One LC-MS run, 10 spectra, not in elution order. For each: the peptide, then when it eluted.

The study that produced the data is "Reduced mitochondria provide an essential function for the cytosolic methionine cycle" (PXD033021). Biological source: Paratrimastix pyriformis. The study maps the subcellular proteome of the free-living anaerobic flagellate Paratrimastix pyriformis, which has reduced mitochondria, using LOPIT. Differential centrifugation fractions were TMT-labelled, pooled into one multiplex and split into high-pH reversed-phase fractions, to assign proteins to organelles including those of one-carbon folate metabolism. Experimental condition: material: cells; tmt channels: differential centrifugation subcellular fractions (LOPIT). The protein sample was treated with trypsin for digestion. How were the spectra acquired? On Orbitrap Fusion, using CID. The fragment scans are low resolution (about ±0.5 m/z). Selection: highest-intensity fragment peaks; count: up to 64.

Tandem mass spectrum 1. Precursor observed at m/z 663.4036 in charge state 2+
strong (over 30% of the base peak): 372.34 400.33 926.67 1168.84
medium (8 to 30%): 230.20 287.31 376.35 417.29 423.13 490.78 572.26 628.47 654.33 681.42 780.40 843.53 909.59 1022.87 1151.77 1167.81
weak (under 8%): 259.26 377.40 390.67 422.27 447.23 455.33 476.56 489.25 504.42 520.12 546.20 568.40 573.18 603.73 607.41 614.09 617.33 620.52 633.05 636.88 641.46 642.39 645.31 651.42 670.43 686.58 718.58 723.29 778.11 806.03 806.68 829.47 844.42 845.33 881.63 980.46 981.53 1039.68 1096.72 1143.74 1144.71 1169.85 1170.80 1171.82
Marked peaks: y3 +LER at 417.29 | y4 +E at 546.20 | y5 +V at 645.31 | y7 +AI at 829.47 | y8 +P at 926.67 | y9 +I at 1039.68 | b1 +[TMT6plex]-G at 287.31 | b2 +I at 400.33 | b4 +PA at 568.40 | b5 +I at 681.42 | b6 +V at 780.40 | b7 +E at 909.59 | b8 +L at 1022.87 | b9 +E at 1151.77 | y5-NH3 at 628.47 | a1 at 259.26 | a2 at 372.34 | a7 at 881.63 | parent-H2O 2+ at 654.33
Best match: [TMT6plex]-GIPAIVELER (confidence 99%)
RT (min): 111.9

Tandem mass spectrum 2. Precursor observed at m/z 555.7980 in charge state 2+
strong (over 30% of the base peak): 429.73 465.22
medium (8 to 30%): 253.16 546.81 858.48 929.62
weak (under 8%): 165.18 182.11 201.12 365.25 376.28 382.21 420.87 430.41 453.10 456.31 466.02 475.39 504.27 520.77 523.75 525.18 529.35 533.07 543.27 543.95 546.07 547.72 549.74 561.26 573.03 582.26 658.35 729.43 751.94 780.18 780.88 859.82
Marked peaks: y1 +Y at 182.11 | y2 +A at 253.16 | y3 +E at 382.21 | y5 +EA at 582.26 | b3 +[TMT6plex]-SIV at 529.35 | b4 +E at 658.35 | b5 +A at 729.43 | b6 +E at 858.48 | b7 +A at 929.62 | parent-H2O 2+ at 546.81
Best match: [TMT6plex]-SIVEAEAY (confidence 99%)
RT (min): 95.4

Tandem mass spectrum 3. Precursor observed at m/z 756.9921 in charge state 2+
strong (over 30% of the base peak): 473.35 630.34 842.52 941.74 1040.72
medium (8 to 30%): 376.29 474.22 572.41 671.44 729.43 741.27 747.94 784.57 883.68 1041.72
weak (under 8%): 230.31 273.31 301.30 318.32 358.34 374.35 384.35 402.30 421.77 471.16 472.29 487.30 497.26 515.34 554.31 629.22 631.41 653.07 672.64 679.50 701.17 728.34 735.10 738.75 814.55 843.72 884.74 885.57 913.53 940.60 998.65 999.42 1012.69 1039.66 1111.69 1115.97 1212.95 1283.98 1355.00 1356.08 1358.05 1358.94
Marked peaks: y1 +K[TMT6plex] at 376.29 | y2 +P at 473.35 | y3 +V at 572.41 | y4 +V at 671.44 | y5 +I at 784.57 | y6 +V at 883.68 | y7 +D at 998.65 | y8 +I at 1111.69 | y9 +T at 1212.95 | b1 +[TMT6plex]-A at 301.30 | b2 +T at 402.30 | b3 +I at 515.34 | b4 +D at 630.34 | b5 +V at 729.43 | b6 +I at 842.52 | b7 +V at 941.74 | b8 +V at 1040.72 | y1-H2O at 358.34 | parent-H2O 2+ at 747.94 | y2 iso1 at 474.22 | b4 iso1 at 631.41 | y4 iso1 at 672.64 | y6 iso1 at 884.74 | b8 iso1 at 1041.72
Best match: [TMT6plex]-ATIDVIVVPK[TMT6plex] (confidence 99%)
RT (min): 115.8

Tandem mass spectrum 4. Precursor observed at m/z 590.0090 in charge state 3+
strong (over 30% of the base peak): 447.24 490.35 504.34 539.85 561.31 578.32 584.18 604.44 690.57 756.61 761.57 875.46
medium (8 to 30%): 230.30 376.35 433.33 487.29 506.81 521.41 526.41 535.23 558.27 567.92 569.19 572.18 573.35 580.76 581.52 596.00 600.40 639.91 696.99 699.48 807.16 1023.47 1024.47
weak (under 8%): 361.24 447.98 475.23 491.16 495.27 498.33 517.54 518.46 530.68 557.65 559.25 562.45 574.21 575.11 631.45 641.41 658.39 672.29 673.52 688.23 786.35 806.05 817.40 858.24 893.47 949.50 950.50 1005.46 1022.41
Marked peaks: y1 +K[TMT6plex] at 376.35 | y2 +N at 490.35 | y3 +A at 561.31 | y4 +E at 690.57 | y5 +A at 761.57 | y6 +N at 875.46 | y7 2+ +H at 506.81 | y8 2+ +G at 535.23 | y10 2+ +IV at 641.41 | b3 +[TMT6plex]-SAV at 487.29 | b4 +I at 600.40 | b5 +V at 699.48 | b6 +G at 756.61 | b7 +H at 893.47 | b7 2+ at 447.24 | b8 2+ +N at 504.34 | b9 2+ +A at 539.85 | b10 2+ +E at 604.44 | b11 2+ +A at 639.91 | b12 2+ +N at 696.99 | y8-H2O 2+ at 526.41 | b8-H2O 2+ at 495.27 | parent-H2O 3+ at 584.18 | y2 iso1 at 491.16 | y3 iso1 at 562.45
Best match: [TMT6plex]-SAVIVGHNAEANK[TMT6plex] (confidence 99%)
RT (min): 54.1

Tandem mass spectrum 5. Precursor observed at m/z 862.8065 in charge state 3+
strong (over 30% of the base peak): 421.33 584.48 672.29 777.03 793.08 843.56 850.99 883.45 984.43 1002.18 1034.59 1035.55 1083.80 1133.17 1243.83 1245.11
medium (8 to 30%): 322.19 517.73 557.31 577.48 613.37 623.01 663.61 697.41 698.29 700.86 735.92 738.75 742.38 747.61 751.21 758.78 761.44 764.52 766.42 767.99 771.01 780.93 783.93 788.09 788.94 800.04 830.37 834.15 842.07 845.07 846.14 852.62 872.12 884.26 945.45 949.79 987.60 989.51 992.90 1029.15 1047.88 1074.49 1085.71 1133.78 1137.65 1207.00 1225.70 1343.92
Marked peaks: y2 +FR at 322.19 | y3 +V at 421.33 | y4 +Y at 584.48 | y5 +L at 697.41 | y7 +GE at 883.45 | y8 +T at 984.43 | y9 +T at 1085.71 | y11 +GT at 1243.83 | y14 2+ +PIV at 777.03 | b3 +[TMT6plex]-ALY at 577.48 | b5 +LA at 761.44 | b8 +DGT at 1034.59 | b11 +PIV at 1343.92 | b12 2+ +G at 700.86 | b15 2+ +TTT at 852.62 | b17 2+ +GE at 945.45 | b18 2+ +L at 1002.18 | b19 2+ +Y at 1083.80 | b20 2+ +V at 1133.17 | b21 2+ +F at 1207.00 | b14-H2O 2+ at 793.08 | b15-H2O 2+ at 843.56 | b16-H2O 2+ at 872.12 | y12 2+ or b11 2+ at 672.29 | y5 iso1 at 698.29 | y7 iso1 at 884.26 | b8 iso1 at 1035.55
Best match: [TMT6plex]-ALYLADGTPIVGTTTGELYVFR (confidence 99%)
RT (min): 154.0

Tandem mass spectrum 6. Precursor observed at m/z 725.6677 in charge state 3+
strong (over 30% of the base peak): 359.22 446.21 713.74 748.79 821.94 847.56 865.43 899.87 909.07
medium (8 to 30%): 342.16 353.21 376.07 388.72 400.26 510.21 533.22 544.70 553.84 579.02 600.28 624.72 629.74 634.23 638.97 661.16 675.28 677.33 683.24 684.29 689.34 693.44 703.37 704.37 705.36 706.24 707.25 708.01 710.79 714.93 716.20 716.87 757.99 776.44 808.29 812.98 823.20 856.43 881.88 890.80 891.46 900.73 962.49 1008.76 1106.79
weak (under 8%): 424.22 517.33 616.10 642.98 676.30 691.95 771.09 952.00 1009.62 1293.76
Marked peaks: y3 +PNE at 359.22 | y4 +S at 446.21 | y5 +S at 533.22 | y6 +Q at 661.16 | y7 +F at 808.29 | b5 at 776.44 | b6 +A at 847.56 | b6 2+ at 424.22 | b7 +D at 962.49 | b9 2+ +GS at 553.84 | b11 2+ +C[Carbamidomethyl]T at 684.29 | b12 2+ +F at 757.99 | b13 2+ +Q at 821.94 | b14 2+ +S at 865.43 | b15 2+ +S at 909.07 | y3-NH3 at 342.16 | y8-H2O at 891.46 | b11-H2O 2+ at 675.28 | b12-H2O 2+ at 748.79 | b13-H2O 2+ at 812.98 | b14-H2O 2+ at 856.43 | b15-H2O 2+ at 899.87 | b3 or b10 2+ at 634.23
Best match: [TMT6plex]-YLQAAADGSC[Carbamidomethyl]TFQSSPNE (confidence 99%)
RT (min): 106.1

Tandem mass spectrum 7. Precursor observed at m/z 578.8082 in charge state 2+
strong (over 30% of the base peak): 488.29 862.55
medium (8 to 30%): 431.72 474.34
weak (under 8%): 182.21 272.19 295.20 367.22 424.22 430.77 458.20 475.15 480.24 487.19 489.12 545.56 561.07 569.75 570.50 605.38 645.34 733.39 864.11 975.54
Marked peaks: y1 +Y at 182.21 | y2 +I at 295.20 | y3 +E at 424.22 | b3 +[TMT6plex]-DIF at 605.38 | b4 +Q at 733.39 | b5 +E at 862.55 | b6 +I at 975.54 | parent-H2O 2+ at 569.75
Best match: [TMT6plex]-DIFQEIY (confidence 99%)
RT (min): 142.2

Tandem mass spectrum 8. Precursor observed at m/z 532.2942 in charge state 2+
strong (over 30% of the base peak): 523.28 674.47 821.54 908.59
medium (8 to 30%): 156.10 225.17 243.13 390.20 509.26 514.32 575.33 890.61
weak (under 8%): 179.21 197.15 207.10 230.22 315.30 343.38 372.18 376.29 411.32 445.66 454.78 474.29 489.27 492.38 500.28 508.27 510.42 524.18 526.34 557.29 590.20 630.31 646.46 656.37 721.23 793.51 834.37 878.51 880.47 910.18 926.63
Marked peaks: y1 +H at 156.10 | y2 +S at 243.13 | y3 +F at 390.20 | y6 +MTV at 721.23 | b1 +[TMT6plex]-I at 343.38 | b2 +M at 474.29 | b3 +T at 575.33 | b4 +V at 674.47 | b5 +F at 821.54 | b6 +S at 908.59 | y2-H2O at 225.17 | y3-H2O at 372.18 | b4-H2O at 656.37 | b6-H2O at 890.61 | a1 at 315.30 | a4 at 646.46 | a5 at 793.51 | a6 at 880.47 | parent-H2O 2+ at 523.28
Best match: [TMT6plex]-IMTVFSH (confidence 99%)
RT (min): 105.3

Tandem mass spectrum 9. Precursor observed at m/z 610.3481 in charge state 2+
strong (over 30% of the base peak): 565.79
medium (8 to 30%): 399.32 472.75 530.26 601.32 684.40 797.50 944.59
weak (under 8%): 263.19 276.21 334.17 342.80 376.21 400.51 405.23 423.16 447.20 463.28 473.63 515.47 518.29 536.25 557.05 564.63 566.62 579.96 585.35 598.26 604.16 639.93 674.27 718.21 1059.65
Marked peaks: y3 +DAA at 276.21 | y4 +F at 423.16 | y5 +L at 536.25 | b4 at 585.35 | b5 +V at 684.40 | b6 +L at 797.50 | b7 +F at 944.59 | b8 +D at 1059.65 | y4-H2O at 405.23 | y5-H2O at 518.29 | parent-H2O 2+ at 601.32
Best match: [TMT6plex]-AVNAVLFDAA (confidence 99%)
RT (min): 131.0

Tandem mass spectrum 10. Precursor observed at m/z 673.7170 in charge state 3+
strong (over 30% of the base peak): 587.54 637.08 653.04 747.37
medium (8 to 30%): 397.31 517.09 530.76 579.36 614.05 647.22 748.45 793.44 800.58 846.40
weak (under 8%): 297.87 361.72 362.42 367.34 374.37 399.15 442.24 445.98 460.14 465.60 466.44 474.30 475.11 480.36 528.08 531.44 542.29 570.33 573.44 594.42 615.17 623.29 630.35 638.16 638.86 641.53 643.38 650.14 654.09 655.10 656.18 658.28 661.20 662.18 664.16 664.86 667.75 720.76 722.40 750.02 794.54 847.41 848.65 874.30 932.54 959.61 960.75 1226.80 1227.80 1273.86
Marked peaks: y5 at 579.36 | y7 +PA at 747.37 | y7 2+ at 374.37 | y8 +V at 846.40 | y9 +L at 959.61 | y9 2+ at 480.36 | y12 +PGL at 1226.80 | y12 2+ at 614.05 | b3 +[TMT6plex]-HVQ at 594.42 | b3 2+ at 297.87 | b4 +Q at 722.40 | b4 2+ at 361.72 | b5 +A at 793.44 | b5 2+ at 397.31 | b7 2+ +PG at 474.30 | b8 2+ +L at 530.76 | b9 2+ +L at 587.54 | b10 2+ +V at 637.08 | parent-H2O 3+ at 667.75 | y7 iso1 at 748.45 | y8 iso1 at 847.41 | y12 iso1 at 1227.80
Best match: [TMT6plex]-HVQQAPGLLVPAFAGER (confidence 99%)
RT (min): 96.3